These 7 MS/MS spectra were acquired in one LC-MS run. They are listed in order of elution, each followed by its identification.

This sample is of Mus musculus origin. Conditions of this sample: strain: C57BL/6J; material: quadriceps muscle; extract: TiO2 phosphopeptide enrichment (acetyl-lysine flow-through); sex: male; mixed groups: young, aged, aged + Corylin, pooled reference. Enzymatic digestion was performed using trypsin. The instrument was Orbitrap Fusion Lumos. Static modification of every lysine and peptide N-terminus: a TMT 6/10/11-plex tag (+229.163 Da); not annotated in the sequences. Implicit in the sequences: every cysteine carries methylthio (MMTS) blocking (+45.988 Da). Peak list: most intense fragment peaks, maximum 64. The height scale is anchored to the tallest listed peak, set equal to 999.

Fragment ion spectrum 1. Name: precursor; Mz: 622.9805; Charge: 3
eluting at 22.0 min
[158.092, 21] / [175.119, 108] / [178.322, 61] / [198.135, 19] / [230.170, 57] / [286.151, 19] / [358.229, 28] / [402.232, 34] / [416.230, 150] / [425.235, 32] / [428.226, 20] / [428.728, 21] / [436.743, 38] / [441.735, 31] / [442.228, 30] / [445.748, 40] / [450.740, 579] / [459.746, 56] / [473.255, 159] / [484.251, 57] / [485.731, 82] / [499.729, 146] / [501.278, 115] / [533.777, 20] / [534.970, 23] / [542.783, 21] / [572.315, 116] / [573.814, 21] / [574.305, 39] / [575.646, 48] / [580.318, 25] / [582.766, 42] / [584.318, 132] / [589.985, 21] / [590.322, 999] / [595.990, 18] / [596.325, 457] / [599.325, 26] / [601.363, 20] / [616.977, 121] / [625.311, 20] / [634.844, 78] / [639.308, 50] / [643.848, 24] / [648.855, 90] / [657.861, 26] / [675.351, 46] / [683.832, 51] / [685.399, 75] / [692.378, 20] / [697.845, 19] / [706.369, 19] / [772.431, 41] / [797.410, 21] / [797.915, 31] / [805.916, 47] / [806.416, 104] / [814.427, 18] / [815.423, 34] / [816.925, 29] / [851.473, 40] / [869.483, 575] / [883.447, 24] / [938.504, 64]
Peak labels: 175.119 [y1] | 501.278 [y4] | 572.315 [y5] | 685.399 [y6] | 772.431 [y7] | 869.483 [y8] | 697.845 [y12²⁺] | 358.229 [b1] | 473.255 [b2] | 574.305 [b3] | 675.351 [b4] | 416.230 [b5²⁺] | 499.729 [b6²⁺] | 683.832 [b10²⁺] | 158.092 [y1-NH3] | 286.151 [y2-NH3] | 484.251 [y4-NH3] | 851.473 [y8-H2O] | 938.504 [y9-H3PO4] | 648.855 [y12-H3PO4²⁺] | 706.369 [y13-H3PO4²⁺] | 814.427 [b5-NH3] | 450.740 [b6-H3PO4²⁺] | 542.783 [b8-H3PO4²⁺] | 582.766 [b8-H2O²⁺] | 599.325 [b9-H3PO4²⁺] | 639.308 [b9-H2O²⁺] | 634.844 [b10-H3PO4²⁺] | 797.915 [b13-H3PO4²⁺] | 590.322 [precursor-H3PO4³⁺] | 616.977 [precursor-H2O³⁺] | 230.170 [cleaved tag]
Plausible peptides:
1) QDTTRS[Phospho]PSLAPTQR	confident, 99%

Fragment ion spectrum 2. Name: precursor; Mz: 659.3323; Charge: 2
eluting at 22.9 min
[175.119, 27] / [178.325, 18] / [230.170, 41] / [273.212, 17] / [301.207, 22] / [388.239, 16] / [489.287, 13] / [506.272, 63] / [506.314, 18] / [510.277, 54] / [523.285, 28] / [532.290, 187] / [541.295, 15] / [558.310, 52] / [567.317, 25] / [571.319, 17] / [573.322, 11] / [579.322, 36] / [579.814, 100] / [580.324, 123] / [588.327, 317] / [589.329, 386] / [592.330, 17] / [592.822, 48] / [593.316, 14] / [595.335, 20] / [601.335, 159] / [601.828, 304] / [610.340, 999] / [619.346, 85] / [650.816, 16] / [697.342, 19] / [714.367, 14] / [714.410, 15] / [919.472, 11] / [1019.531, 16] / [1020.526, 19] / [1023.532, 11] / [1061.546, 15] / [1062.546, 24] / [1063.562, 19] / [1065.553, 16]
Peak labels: 175.119 [y1] | 506.272 [y4] | 301.207 [b1] | 388.239 [b2] | 489.287 [b3] | 919.472 [y8-H3PO4] | 558.310 [b4-H3PO4] | 714.410 [b5-H3PO4] | 523.285 [b8-H3PO4²⁺] | 273.212 [a1] | 610.340 [precursor-H3PO4²⁺] | 650.816 [precursor-NH3²⁺] | 230.170 [cleaved tag]
Plausible peptides:
1) ASTS[Phospho]RPFSR	probable, 95%

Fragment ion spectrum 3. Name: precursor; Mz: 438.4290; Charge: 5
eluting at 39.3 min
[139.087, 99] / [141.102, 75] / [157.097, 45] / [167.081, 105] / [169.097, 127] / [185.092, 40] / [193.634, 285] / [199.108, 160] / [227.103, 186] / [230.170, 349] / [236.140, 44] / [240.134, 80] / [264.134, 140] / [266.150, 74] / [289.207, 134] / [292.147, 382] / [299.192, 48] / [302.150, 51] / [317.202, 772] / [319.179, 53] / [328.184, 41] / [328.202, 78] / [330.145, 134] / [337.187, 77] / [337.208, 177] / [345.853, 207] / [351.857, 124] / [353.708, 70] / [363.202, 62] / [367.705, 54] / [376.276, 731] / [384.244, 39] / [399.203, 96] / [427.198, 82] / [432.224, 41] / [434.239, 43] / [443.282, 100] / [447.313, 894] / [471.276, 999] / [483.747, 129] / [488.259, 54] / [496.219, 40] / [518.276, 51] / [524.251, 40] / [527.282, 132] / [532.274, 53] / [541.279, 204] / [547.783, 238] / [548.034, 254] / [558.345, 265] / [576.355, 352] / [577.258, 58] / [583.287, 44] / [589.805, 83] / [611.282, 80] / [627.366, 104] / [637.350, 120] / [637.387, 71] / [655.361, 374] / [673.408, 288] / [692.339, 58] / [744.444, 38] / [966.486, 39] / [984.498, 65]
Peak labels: 376.276 [y1] | 447.313 [y2] | 576.355 [y3] | 673.408 [y4] | 337.208 [y4²⁺] | 744.444 [y5] | 317.202 [b1] | 471.276 [b3] | 655.361 [b5] | 558.345 [y3-H2O] | 328.202 [y4-H2O²⁺] | 637.350 [b5-H2O] | 984.498 [b8-H3PO4] | 289.207 [a1] | 443.282 [a3] | 627.366 [a5] | 547.783 [precursor⁴⁺] | 141.102 [internal PA-CO] | 157.097 [internal PS-CO] | 167.081 [internal PS-H2O] | 169.097 [internal PA] | 185.092 [internal PS] | 199.108 [internal PE-CO] | 227.103 [internal PE] | 240.134 [internal PAA] | 266.150 [internal PPA] | 337.187 [internal PPAA] | 363.202 [internal PPPA] | 434.239 [internal PPPAA] | 230.170 [cleaved tag] | 548.034 [precursor⁴⁺ isotope]
Plausible peptides:
1) SPGPSPYS[Phospho]PPPAAPEAK	probable, 85%
2) SPGPS[Phospho]PYSPPPAAPEAK	unlikely, 10%

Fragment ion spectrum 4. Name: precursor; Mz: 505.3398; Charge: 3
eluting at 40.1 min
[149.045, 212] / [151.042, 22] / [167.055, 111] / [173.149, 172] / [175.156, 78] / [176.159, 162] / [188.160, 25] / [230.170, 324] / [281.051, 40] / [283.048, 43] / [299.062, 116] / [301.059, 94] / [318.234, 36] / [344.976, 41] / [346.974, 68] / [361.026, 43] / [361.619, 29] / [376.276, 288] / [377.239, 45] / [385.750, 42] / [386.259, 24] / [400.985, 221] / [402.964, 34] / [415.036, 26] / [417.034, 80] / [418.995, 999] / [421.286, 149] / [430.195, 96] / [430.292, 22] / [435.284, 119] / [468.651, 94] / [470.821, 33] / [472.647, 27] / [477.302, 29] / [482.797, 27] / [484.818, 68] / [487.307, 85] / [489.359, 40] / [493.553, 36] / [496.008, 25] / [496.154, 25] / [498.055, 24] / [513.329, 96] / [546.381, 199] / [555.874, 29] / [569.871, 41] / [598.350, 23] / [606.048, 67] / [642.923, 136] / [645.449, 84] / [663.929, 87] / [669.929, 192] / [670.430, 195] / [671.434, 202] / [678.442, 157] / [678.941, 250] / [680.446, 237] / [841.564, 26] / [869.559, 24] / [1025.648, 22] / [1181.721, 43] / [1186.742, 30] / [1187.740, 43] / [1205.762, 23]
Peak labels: 376.276 [y1] | 489.359 [y2] | 546.381 [y3] | 645.449 [y4] | 869.559 [b5] | 435.284 [b5²⁺] | 484.818 [b6²⁺] | 1025.648 [b7] | 513.329 [b7²⁺] | 569.871 [b8²⁺] | 841.564 [a5] | 230.170 [cleaved tag]
Plausible peptides:
1) KGAPGVGIK	probable, 95%

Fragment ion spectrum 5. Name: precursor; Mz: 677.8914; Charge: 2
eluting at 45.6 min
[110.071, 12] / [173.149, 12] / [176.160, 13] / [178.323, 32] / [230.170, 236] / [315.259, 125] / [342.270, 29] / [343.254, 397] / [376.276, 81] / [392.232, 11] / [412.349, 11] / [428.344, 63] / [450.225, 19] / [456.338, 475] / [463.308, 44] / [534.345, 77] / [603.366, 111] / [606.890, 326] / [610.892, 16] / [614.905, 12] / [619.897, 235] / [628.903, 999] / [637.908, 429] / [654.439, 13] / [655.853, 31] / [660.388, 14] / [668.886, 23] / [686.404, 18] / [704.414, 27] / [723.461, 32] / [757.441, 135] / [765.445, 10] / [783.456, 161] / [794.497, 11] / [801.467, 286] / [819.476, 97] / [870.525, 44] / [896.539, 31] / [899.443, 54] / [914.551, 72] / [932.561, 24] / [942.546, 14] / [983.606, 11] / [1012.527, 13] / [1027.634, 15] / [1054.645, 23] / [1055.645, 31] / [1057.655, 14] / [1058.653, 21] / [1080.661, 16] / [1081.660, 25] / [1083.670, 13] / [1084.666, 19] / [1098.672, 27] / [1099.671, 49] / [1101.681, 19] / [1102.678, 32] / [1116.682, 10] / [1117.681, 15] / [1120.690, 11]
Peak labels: 376.276 [y1] | 463.308 [y2] | 534.345 [y3] | 899.443 [y6] | 450.225 [y6²⁺] | 1012.527 [y7] | 343.254 [b1] | 456.338 [b2] | 654.439 [b4] | 603.366 [y4-H3PO4] | 704.414 [y5-H3PO4] | 801.467 [y6-H3PO4] | 914.551 [y7-H3PO4] | 723.461 [b5-H3PO4] | 794.497 [b6-H3PO4] | 315.259 [a1] | 428.344 [a2] | 628.903 [precursor-H3PO4²⁺] | 668.886 [precursor-H2O²⁺] | 230.170 [cleaved tag]
Plausible peptides:
1) IIPTS[Phospho]ASK	confident, 98%

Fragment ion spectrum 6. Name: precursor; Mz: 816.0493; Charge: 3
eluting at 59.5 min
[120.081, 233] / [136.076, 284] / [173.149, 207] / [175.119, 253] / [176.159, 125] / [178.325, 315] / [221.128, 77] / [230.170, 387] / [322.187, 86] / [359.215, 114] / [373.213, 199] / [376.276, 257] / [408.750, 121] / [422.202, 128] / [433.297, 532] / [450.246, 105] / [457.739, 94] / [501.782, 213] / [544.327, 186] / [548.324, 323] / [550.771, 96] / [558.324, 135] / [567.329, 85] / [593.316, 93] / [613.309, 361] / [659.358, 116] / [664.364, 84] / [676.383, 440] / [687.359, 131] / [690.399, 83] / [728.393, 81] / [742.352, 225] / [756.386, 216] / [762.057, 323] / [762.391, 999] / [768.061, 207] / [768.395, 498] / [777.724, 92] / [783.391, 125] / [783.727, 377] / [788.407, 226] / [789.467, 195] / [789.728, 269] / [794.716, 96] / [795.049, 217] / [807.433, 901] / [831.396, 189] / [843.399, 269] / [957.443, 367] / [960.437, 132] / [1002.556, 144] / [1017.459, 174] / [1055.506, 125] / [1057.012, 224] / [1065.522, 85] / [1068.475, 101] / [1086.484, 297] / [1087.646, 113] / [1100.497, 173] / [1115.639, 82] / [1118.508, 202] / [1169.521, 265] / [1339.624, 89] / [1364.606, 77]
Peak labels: 175.119 [y1] | 322.187 [y2] | 450.246 [y3] | 613.309 [y4] | 742.352 [y5] | 957.443 [y7] | 1086.484 [y8] | 843.399 [b4] | 422.202 [b4²⁺] | 550.771 [b7²⁺] | 1068.475 [y8-H2O] | 1169.521 [y9-CH4SO] | 1339.624 [y11-CH4SO] | 373.213 [b4-H3PO4²⁺] | 1002.556 [b7-H3PO4] | 501.782 [b7-H3PO4²⁺] | 1115.639 [b8-H3PO4] | 558.324 [b8-H3PO4²⁺] | 783.391 [precursor-H3PO4³⁺] | 794.716 [precursor-CH4SO³⁺] | 120.081 [immonium F] | 136.076 [immonium Y] | 230.170 [cleaved tag] | 795.049 [precursor-CH4SO³⁺ isotope]
Plausible peptides:
1) T[Phospho]RFEVTGLM[Oxidation]ENTEYQFR	probable, 90%
2) TRFEVT[Phospho]GLM[Oxidation]ENTEYQFR	unlikely, 5%

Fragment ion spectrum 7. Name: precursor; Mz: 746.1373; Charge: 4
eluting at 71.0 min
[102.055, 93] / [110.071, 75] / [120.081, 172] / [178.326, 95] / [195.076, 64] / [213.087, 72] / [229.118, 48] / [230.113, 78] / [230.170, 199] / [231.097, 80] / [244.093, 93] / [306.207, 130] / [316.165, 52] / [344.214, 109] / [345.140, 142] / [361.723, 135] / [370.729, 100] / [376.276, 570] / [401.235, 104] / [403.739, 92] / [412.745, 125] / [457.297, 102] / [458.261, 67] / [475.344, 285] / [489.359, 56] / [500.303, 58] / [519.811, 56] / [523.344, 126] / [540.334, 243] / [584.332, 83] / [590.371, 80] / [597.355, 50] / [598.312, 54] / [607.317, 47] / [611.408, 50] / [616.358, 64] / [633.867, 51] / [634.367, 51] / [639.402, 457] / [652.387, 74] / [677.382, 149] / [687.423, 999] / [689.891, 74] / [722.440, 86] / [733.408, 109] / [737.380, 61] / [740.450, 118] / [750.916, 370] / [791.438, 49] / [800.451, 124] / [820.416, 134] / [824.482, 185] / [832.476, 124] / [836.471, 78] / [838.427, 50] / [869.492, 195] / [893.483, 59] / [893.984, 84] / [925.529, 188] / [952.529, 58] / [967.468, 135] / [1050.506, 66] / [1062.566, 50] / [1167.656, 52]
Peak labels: 376.276 [y1] | 475.344 [y2] | 590.371 [y3] | 687.423 [y4] | 824.482 [y5] | 412.745 [y5²⁺] | 925.529 [y6] | 519.811 [y7²⁺] | 1167.656 [y8] | 584.332 [y8²⁺] | 633.867 [y9²⁺] | 677.382 [y10²⁺] | 750.916 [y11²⁺] | 800.451 [y12²⁺] | 893.483 [y14²⁺] | 344.214 [b1] | 457.297 [b2] | 737.380 [b4] | 838.427 [b5] | 967.468 [b6] | 403.739 [y5-H2O²⁺] | 791.438 [y12-H2O²⁺] | 540.334 [b3-H3PO4] | 639.402 [b4-H3PO4] | 740.450 [b5-H3PO4] | 820.416 [b5-H2O] | 869.492 [b6-H3PO4] | 1050.506 [b7-H2O] | 213.087 [internal PD] | 229.118 [internal VE] | 230.113 [internal TQ] | 231.097 [internal TE] | 244.093 [internal QD] | 345.140 [internal TQD] | 102.055 [immonium E] | 110.071 [immonium H] | 120.081 [immonium F] | 230.170 [cleaved tag] | 634.367 [y9²⁺ isotope] | 893.984 [y14²⁺ isotope]
Plausible peptides:
1) NLT[Phospho]VTETQDAVFSVELTHPDVK	confident, 99%